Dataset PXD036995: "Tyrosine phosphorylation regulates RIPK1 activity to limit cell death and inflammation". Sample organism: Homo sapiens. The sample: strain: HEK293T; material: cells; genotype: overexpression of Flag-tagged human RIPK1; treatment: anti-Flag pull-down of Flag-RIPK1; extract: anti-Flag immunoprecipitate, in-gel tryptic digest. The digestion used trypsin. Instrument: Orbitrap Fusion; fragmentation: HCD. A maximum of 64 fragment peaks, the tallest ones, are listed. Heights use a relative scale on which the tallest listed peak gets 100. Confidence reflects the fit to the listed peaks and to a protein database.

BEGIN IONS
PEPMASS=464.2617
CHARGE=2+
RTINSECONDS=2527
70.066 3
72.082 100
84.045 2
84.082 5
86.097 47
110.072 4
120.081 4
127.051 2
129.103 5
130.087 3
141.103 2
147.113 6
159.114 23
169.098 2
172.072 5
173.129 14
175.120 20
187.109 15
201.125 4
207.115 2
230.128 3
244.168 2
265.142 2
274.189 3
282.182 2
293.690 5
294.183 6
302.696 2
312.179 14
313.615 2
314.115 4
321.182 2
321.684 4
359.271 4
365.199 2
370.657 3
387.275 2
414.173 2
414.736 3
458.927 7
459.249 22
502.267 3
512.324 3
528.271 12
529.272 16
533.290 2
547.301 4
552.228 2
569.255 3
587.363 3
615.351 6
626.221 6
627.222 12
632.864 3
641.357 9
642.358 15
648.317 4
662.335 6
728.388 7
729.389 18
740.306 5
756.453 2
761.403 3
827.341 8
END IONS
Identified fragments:
147.11 → y1
359.27 → y3
756.45 → y6
172.07 → b2
569.26 → b5
129.10 → y1-H2O
130.09 → y1-NH3
414.17 → b4-H2O
552.23 → b5-NH3
72.08 → imm V
84.08 → imm K-NH3
86.10 → imm L/I
110.07 → imm H
Peptide call: GNLM(ox)HVLK (very likely, 85%) or something unlisted (long shot, 15%)
Precursor error: +8.7 ppm | Matched intensity: 37% | Bond coverage: 3 of 7 | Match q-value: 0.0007 | Protein: Receptor-interacting serine/threonine-protein kinase 1 (RIPK1, Q13546) | Residues: 98-105 | Species: Homo sapiens | Stretches of unproven order: G1-N2, L3-H5, V6-L7